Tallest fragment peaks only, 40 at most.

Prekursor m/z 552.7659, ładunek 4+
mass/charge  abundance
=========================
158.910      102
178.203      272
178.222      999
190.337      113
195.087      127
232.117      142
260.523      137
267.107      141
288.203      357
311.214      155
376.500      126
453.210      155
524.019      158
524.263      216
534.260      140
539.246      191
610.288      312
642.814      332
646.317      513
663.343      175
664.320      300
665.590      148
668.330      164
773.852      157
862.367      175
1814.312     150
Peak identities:
m/z 267.107: b2
m/z 453.210: b4
m/z 642.814: b12^2
m/z 646.317: y4-18
m/z 663.343: b6
m/z 664.320: y4
Ranked matches:
  HEVSPLPC[Carbamidomethyl]HAVGPYSC[Carbamidomethyl]K[GG]R	90%
Modified residues: carbamidomethylation on C8, carbamidomethylation on C16 and a diglycine remnant of ubiquitin on K17 | Molecular formula: C94H146N30O28S2 | Calculated mass: 2207.0364 Da | Precursor mass error: -0.9 ppm | Backbone bonds with an ion: 5 of 17 | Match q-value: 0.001 | Protein match: NF-X1-type zinc finger protein NFXL1 (NFXL1, Q6ZNB6) | Protein positions: 645-662 | Observed mass: 2207.034 Da | Order not shown by the fragments: H1-E2, V3-S4, P5-L6, P7-G12, P13-Y14, S15-R18

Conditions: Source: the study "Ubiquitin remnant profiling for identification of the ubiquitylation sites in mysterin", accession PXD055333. Origin (species): Homo sapiens. Sample conditions: strain: HEK293T; material: cells; genotype: mysterin RING finger mutant (H4014N) overexpression; extract: K-ε-GG ubiquitin remnant peptide enrichment. Protein digestion was performed with trypsin. Mass spectrometer Orbitrap Fusion Lumos, fragmentation HCD.